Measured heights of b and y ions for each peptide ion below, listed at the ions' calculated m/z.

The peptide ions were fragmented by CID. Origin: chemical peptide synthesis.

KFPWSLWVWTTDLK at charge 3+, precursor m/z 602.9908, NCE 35
187.115 : 2 = b3++
260.197 : 13 = y2+
276.171 : 5 = b2+
289.163 : 1 = y5++
373.223 : 12 = b3+
375.224 : 11 = y3+
380.213 : 5 = b6++
382.203 : 25 = y6++
431.737 : 27 = y7++
473.253 : 43 = b7++
476.271 : 22 = y4+
522.787 : 97 = b8++
524.777 : 19 = y8++
559.303 : 15 = b4+
577.319 : 47 = y5+
581.319 : 15 = y9++
615.827 : 19 = b9++
624.835 : 2 = y10++
646.335 : 5 = b5+
666.350 : 21 = b10++
716.874 : 16 = b11++
717.874 : 8 = y11++
759.419 : 30 = b6+
763.398 : 100 = y6+
766.401 : 9 = y12++
774.388 : 16 = b12++
830.930 : 12 = b13++
839.935 : 5 = y13++
862.467 : 29 = y7+
945.498 : 28 = b7+
1044.567 : 18 = b8+
1048.546 : 7 = y8+

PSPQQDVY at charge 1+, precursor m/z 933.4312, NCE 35
410.203 : 5 = b4+
524.235 : 4 = y4+
538.262 : 12 = b5+
653.289 : 25 = b6+
749.346 : 100 = y6+
752.357 : 58 = b7+
836.378 : 4 = y7+

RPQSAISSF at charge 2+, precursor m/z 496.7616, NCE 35
166.086 : 31 = y1+
235.130 : 7 = b4++
253.118 : 37 = y2+
254.161 : 15 = b2+
327.190 : 5 = b6++
340.150 : 40 = y3+
370.706 : 6 = b7++
382.220 : 5 = b3+
414.222 : 38 = b8++
453.234 : 7 = y4+
469.252 : 28 = b4+
524.271 : 1 = y5+
540.289 : 13 = b5+
611.304 : 2 = y6+
653.373 : 100 = b6+
739.362 : 6 = y7+
740.405 : 54 = b7+
827.437 : 60 = b8+

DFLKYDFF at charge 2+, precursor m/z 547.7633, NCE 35
166.086 : 24 = y1+
263.103 : 35 = b2+
313.155 : 10 = y2+
376.187 : 14 = b3+
391.690 : 1 = b6++
416.716 : 2 = y6++
428.182 : 2 = y3+
465.224 : 15 = b7++
490.250 : 4 = y7++
504.282 : 5 = b4+
591.245 : 11 = y4+
667.345 : 4 = b5+
719.340 : 30 = y5+
782.372 : 12 = b6+
832.424 : 67 = y6+
929.440 : 100 = b7+

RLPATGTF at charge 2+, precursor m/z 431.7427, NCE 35
166.086 : 46 = y1+
267.134 : 11 = y2+
270.192 : 15 = b2+
324.155 : 10 = y3+
349.203 : 30 = b7++
367.245 : 2 = b3+
425.203 : 5 = y4+
438.282 : 21 = b4+
539.330 : 21 = b5+
593.293 : 16 = y6+
596.352 : 15 = b6+
697.399 : 100 = b7+

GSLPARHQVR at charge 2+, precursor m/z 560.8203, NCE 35
175.119 : 28 = y1+
274.187 : 6 = y2+
402.246 : 38 = y3+
424.230 : 51 = b8++
426.235 : 4 = b5+
432.252 : 41 = y7++
473.764 : 28 = b9++
488.794 : 14 = y8++
532.310 : 3 = y9++
539.305 : 100 = y4+
582.336 : 20 = b6+
719.395 : 15 = b7+
847.453 : 36 = b8+
863.496 : 6 = y7+
946.522 : 55 = b9+

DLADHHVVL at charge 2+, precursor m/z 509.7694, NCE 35
229.118 : 7 = b2+
231.170 : 10 = y2+
300.155 : 2 = b3+
330.239 : 3 = y3+
345.154 : 2 = b6++
360.195 : 2 = y6++
394.688 : 35 = b7++
395.714 : 18 = y7++
415.182 : 2 = b4+
444.222 : 100 = b8++
452.256 : 15 = y8++
467.298 : 5 = y4+
552.241 : 3 = b5+
604.357 : 5 = y5+
689.300 : 10 = b6+
719.383 : 5 = y6+
788.369 : 32 = b7+
790.421 : 12 = y7+
887.437 : 5 = b8+

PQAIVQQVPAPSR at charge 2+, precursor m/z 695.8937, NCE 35
226.119 : 12 = b2+
297.156 : 16 = b3+
359.204 : 20 = y3+
410.240 : 16 = b4+
430.241 : 4 = y4+
509.308 : 16 = b5+
527.294 : 100 = y5+
626.362 : 24 = y6+
637.367 : 16 = b6+
754.421 : 20 = y7+
765.425 : 12 = b7+
864.494 : 48 = b8+
882.479 : 40 = y8+
981.548 : 48 = y9+
1032.584 : 16 = b10+
1094.632 : 16 = y10+
1165.669 : 28 = y11+

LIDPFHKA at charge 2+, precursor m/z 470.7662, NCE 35
218.150 : 5 = y2+
227.175 : 20 = b2+
300.169 : 8 = y5++
342.202 : 21 = b3+
355.209 : 5 = y3+
357.682 : 39 = y6++
362.195 : 4 = b6++
414.224 : 5 = y7++
426.242 : 100 = b7++
439.255 : 21 = b4+
502.277 : 1 = y4+
586.324 : 3 = b5+
599.330 : 38 = y5+
714.357 : 50 = y6+
723.382 : 5 = b6+
827.441 : 4 = y7+
851.477 : 3 = b7+